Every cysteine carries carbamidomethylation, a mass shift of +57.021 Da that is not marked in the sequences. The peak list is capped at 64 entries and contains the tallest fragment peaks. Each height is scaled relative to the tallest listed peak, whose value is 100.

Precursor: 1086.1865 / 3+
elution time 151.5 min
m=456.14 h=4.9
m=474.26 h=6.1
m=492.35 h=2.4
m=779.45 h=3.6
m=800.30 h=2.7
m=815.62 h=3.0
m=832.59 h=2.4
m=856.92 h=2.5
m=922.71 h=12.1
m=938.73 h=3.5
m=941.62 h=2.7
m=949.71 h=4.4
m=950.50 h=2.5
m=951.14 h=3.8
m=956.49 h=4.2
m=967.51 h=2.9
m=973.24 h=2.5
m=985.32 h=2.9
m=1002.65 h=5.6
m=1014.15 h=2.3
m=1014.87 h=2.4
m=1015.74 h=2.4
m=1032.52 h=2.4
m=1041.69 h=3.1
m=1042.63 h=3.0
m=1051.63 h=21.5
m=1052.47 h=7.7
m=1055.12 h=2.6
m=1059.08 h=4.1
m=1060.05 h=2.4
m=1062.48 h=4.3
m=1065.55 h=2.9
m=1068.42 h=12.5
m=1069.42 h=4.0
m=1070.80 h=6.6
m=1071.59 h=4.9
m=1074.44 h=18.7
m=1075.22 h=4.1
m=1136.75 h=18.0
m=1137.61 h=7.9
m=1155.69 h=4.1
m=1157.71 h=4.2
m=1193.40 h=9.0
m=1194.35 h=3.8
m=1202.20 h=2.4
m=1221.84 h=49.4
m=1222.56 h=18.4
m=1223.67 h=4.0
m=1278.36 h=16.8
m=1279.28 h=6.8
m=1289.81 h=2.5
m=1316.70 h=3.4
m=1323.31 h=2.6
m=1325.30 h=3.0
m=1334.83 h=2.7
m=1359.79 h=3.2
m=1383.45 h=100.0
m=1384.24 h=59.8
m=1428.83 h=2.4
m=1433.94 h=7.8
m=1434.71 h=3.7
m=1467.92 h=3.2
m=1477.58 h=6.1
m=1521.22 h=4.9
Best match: DTSSTPIIGLIGPEYSHEAMDTSSYISSLGK
Match confidence: 99%
Modified residues: none
Elemental formula: C141H222N34O52S
Error: -3.6 ppm
Bond coverage: 12 of 30
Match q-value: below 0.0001
Protein: Receptor ligand binding region domain-containing protein (A0A8W8KEE2)
Protein positions: 108-138
Taxon: Magallana gigas
Residues the ladder does not order: D1-S4, G9-L10, I11-G12, P13-Y15, S16-E18, A19-M20, D21-T22, S24-K31
Matched peaks: {"b5+": 492.35, "y16++": 856.92, "y26+++": 922.71, "y9+": 941.62, "b18++": 949.71, "b10-H2O+": 967.51, "y19++": 1051.63, "y21++": 1136.75, "b12+": 1155.69, "y11+": 1157.71, "y22++ or b23-H2O++": 1193.40, "b23++": 1202.20, "y23++": 1221.84, "y24++": 1278.36, "y25++": 1334.83, "y13+": 1359.79, "y26++": 1383.45, "y27++": 1433.94}

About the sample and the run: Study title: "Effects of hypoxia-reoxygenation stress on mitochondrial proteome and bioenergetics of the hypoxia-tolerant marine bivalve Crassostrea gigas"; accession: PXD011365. The sample analysed here came from Magallana gigas. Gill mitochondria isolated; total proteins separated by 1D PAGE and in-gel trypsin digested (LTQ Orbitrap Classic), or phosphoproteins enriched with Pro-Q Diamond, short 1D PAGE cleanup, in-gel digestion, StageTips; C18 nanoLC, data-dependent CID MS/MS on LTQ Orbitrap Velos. The sample: material: gill mitochondria; extract: phosphoprotein-enriched mitochondrial proteins. The protease here was trypsin. Acquired with CID fragmentation. The fragment scans are low resolution (about ±0.5 m/z).